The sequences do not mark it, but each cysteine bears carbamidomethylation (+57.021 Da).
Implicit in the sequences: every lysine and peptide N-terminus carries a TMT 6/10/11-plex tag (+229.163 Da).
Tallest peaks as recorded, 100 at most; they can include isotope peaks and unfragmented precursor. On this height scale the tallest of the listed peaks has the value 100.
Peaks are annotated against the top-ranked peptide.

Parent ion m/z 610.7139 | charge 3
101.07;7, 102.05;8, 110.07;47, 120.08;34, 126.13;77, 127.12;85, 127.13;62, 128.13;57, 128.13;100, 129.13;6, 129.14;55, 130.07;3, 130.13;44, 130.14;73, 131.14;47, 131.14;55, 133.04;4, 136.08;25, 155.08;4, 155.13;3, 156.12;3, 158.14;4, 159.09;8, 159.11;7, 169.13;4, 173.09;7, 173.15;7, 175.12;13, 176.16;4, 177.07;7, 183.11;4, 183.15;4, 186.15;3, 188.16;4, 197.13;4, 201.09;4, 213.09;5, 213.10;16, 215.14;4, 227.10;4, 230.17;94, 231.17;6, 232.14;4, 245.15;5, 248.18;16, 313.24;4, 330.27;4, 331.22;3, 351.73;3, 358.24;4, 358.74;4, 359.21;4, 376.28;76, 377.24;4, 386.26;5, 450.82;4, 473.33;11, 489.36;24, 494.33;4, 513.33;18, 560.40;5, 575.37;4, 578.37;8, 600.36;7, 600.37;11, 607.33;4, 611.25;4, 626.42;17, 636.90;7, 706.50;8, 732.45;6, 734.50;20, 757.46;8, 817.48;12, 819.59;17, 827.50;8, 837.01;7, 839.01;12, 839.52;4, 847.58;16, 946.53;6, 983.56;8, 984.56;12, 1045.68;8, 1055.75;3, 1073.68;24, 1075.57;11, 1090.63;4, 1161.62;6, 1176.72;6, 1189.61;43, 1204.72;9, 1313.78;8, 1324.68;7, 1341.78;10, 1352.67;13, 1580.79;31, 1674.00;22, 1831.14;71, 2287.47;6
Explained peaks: 376.28 -> y1, 489.36 -> y2, 626.42 -> y3, 757.46 -> y4, 983.56 -> y6, 377.24 -> b1, 734.50 -> b2, 847.58 -> b3, 1073.68 -> b5, 1204.72 -> b6, 1341.78 -> b7, 706.50 -> a2, 819.59 -> a3, 1045.68 -> a5, 1176.72 -> a6, 1313.78 -> a7, 102.05 -> imm E, 110.07 -> imm H, 120.08 -> imm F, 230.17 -> whole tag, 126.13 -> reporter, 127.12 -> reporter, 127.13 -> reporter, 128.13 -> reporter, 128.13 -> reporter, 129.13 -> reporter, 129.14 -> reporter, 130.13 -> reporter, 130.14 -> reporter, 131.14 -> reporter, 131.14 -> reporter, 231.17 -> whole tag 13C
Call: FKIPEMHLK [firm, 99%]
Formula: C78[13C]12H147N16[15N]3O18S
Theoretical neutral mass: 1829.1206 Da
Mass error: -0.4 ppm
Matched intensity: 65%
Source protein: Neuroblast differentiation-associated protein AHNAK (AHNAK, Q09666)
Position in protein: 3733-3741
Precursor neutral mass: 1829.120 Da

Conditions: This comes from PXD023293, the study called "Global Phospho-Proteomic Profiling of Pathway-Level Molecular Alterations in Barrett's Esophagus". The sample under study is from Homo sapiens. Sample conditions: material: esophageal biopsy; multiplexed: Barrett's esophagus, paired adjacent normal and non-Barrett's control biopsies. Digestion: trypsin. What were the spectra measured on? Q Exactive HF-X. Note that fragments of known charge are reported as if singly charged.